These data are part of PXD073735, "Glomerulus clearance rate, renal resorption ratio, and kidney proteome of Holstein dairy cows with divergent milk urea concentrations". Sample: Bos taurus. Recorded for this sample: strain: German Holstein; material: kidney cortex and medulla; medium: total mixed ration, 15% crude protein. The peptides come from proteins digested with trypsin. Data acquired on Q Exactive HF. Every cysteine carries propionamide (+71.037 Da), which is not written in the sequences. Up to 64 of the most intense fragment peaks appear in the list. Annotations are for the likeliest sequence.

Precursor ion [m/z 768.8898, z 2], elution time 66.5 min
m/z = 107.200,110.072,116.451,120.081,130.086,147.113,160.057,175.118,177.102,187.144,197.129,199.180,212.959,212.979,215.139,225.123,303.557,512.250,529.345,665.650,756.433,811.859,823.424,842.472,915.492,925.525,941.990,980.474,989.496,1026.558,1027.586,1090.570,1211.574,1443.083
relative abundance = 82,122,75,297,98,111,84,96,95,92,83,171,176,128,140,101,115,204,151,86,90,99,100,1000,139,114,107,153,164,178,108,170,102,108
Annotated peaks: y1 = 175.118, y4 = 529.345, y7 = 842.472, y8 = 989.496, y9 = 1090.570, y9-CH4SO = 1026.558, b2-H2O = 225.123, a2 = 215.139, Imm-F = 120.081
What it could be:
1) ELGFTM(ox)PSELLQR, probability 90%
PTMs: oxidation on M6 | Elemental formula: C67H109N17O22S | Precursor error: -0.2 ppm | Share of listed intensity explained: 45% | Backbone bonds with an ion: 5 of 12 | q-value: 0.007 | Observed mass: 1535.765 Da | Residues whose order the peaks leave open: E1-F4, P7-E9, L10-Q12